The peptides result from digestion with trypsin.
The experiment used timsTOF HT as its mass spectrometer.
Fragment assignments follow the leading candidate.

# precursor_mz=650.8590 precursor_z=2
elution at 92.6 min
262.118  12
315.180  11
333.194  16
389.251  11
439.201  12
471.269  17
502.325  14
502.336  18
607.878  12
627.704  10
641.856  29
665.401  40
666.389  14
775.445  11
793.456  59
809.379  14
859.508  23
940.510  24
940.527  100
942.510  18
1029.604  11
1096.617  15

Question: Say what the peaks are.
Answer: 262.118 = b3 | 389.251 = y3 | 439.201 = FQY internal | 502.336 = y4 | 641.856 = parent-H2O 2+ | 665.401 = y5 | 775.445 = y6-H2O | 793.456 = y6 | 940.527 = y7 | 1096.617 = y9

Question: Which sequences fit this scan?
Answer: GFGVFQYLTLR
Match confidence: 0.99

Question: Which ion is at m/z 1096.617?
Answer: At m/z 1096.617: y9, corresponding to the last 9 residues (GVFQYLTLR), charge 1+.

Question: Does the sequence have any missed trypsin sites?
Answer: No site was missed.